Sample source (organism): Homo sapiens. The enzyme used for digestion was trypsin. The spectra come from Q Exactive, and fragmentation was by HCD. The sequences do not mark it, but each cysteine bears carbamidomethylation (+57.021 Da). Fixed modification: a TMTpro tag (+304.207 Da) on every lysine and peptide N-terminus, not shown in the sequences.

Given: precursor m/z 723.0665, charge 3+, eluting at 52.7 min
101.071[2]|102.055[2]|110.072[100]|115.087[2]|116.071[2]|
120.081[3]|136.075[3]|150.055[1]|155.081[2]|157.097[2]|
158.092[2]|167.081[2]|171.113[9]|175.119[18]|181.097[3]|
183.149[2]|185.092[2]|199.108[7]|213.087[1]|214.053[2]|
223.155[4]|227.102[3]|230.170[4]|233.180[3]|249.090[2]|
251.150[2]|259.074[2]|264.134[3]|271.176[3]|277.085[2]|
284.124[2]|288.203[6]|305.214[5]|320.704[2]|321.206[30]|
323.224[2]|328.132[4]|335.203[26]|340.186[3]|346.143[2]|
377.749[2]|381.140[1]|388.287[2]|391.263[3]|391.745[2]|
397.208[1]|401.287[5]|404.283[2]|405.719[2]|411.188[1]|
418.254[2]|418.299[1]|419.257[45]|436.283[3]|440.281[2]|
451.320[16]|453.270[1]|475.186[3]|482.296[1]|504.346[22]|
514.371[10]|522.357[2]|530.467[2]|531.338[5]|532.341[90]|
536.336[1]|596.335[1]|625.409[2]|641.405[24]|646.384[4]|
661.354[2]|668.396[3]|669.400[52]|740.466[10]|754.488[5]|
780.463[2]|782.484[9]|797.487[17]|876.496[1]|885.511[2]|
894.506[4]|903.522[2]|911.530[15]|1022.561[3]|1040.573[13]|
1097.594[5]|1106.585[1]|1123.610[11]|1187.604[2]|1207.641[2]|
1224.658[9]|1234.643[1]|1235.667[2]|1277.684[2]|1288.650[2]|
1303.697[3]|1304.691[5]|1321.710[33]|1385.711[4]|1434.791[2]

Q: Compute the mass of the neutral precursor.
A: Applying (m/z − 1.00728) × 3 yields 2166.178 Da.

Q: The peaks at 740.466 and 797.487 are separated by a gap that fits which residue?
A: The gap amounts to 57.021; the matching residue is glycine (G) at residue mass 57.021.

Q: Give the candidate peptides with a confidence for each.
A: NLHIPTM[Oxidation]ENGPELILR
How sure: 99%

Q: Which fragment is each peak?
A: 175.12 [y1], 288.20 [y2], 401.29 [y3], 514.37 [y4], 740.47 [y6], 797.49 [y7], 911.53 [y8], 1040.57 [y9], 1187.60 [y10], 1288.65 [y11], 1385.71 [y12], 419.26 [b1], 532.34 [b2], 669.40 [b3], 335.20 [b3²⁺], 782.48 [b4], 391.75 [b4²⁺], 158.09 [y1-NH3], 271.18 [y2-NH3], 780.46 [y7-NH3], 894.51 [y8-NH3], 1022.56 [y9-H2O], 1123.61 [y10-CH4SO], 1224.66 [y11-CH4SO], 1321.71 [y12-CH4SO], 1434.79 [y13-CH4SO], 391.26 [a1], 504.35 [a2], 641.41 [a3], 754.49 [a4], 155.08 [int(GP)], 171.11 [int(PT-CO)], 181.10 [int(PT-H2O)], 199.11 [int(PT)], 223.16 [int(LH-CO)], 227.10 [int(PE)], 249.09 [int(TM[Oxidation])], 251.15 [int(LH)], 259.07 [int(M[Oxidation]E-H2O)], 277.09 [int(M[Oxidation]E)], 284.12 [int(GPE)], 328.13 [int(PTM[Oxidation]-H2O)], 340.19 [int(PEL)], 346.14 [int(PTM[Oxidation])], 397.21 [int(GPEL)], 453.27 [int(PELI)], 475.19 [int(PTM[Oxidation]E)], 102.06 [immonium E], 110.07 [immonium H], 305.21 [tag ion]